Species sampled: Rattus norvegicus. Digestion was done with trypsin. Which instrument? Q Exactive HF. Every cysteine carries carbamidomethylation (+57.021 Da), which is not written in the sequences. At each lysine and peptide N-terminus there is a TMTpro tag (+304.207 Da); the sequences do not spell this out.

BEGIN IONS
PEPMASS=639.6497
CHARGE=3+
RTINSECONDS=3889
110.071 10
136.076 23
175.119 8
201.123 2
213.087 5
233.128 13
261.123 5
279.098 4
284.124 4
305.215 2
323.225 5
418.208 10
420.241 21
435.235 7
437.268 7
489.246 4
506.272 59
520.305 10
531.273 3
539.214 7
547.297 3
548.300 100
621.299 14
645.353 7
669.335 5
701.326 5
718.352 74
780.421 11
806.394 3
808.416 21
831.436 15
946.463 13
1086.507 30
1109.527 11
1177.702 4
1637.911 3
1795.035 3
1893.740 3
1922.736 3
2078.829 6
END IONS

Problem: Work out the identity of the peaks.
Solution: 136.076 (Y immonium), 175.119 (y1), 213.087 (internal PD), 233.128 (internal PY-CO), 261.123 (internal PY), 279.098 (internal YD), 284.124 (internal PDA), 305.215 (cleaved tag), 418.208 (y3-NH3), 420.241 (b1), 435.235 (y3), 489.246 (y4-NH3), 506.272 (y4), 520.305 (a2), 531.273 (b2-NH3), 539.214 (internal PYYD), 548.300 (b2), 621.299 (y5), 645.353 (b3), 701.326 (y6-NH3), 718.352 (y6), 780.421 (a4), 808.416 (b4), 831.436 (y7), 946.463 (y8), 1086.507 (b6), 1109.527 (y9)

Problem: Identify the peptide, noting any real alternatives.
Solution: DQPYYDIPDAPYR (99%)

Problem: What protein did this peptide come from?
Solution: Phosphatidylinositol 4-kinase alpha (Pi4ka, O08662), residues 1022 to 1034; number of other genes with the same peptide: 1.

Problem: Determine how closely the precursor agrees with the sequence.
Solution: The calculated m/z is 639.6498, so the error is -0.2 ppm.

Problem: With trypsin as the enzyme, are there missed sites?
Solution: None.